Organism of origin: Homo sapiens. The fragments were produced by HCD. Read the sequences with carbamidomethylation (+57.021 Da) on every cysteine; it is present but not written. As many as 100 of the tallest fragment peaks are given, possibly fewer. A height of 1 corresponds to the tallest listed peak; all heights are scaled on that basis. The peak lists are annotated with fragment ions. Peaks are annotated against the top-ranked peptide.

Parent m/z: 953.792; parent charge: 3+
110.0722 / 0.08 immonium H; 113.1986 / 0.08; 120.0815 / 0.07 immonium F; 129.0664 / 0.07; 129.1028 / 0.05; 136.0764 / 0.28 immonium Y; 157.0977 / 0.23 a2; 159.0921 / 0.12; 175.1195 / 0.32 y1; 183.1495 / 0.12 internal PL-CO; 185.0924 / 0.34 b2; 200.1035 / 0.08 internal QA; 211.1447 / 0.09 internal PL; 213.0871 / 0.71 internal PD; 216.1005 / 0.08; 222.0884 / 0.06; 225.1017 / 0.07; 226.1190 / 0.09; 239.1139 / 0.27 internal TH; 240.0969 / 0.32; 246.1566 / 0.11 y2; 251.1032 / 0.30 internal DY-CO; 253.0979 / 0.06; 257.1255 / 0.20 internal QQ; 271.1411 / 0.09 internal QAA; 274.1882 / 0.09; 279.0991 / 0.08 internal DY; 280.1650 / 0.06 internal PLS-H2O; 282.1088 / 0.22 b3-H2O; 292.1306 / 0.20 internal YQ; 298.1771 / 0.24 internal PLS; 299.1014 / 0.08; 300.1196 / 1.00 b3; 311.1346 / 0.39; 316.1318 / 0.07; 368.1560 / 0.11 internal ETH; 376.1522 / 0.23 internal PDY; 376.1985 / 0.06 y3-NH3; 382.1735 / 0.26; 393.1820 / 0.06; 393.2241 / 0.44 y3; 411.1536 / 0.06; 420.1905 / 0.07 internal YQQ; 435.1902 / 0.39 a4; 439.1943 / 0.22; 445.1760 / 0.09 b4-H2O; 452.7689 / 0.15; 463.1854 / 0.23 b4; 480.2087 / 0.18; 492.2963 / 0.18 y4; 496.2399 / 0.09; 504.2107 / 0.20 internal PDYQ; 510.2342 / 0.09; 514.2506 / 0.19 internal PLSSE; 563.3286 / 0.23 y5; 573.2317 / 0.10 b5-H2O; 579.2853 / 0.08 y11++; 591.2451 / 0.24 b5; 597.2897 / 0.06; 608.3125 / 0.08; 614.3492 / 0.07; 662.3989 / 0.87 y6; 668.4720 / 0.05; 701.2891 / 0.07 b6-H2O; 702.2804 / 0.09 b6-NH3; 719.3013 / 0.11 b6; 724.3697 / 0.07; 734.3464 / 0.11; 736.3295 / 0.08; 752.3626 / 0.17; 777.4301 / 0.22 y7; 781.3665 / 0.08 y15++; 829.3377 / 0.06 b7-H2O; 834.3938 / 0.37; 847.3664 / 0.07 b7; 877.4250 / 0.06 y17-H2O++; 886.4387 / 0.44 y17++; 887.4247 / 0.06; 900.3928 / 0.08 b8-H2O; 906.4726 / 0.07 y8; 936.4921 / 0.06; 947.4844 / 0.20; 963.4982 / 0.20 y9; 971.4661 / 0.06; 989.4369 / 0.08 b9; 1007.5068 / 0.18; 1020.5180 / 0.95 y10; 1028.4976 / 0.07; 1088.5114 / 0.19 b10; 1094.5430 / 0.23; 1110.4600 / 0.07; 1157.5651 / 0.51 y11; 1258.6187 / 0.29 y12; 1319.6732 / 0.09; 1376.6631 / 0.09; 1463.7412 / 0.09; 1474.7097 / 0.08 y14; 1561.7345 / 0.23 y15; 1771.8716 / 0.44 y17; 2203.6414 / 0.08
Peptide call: SPDYQQQAAVPLSSETHGGEDVAVFAR
Posterior probability: 99%
Mods: none | Cleavages seen: 22 of 26 | Organism: Homo sapiens | Order not shown by the fragments: S1-P2, P11-L12, S14-E15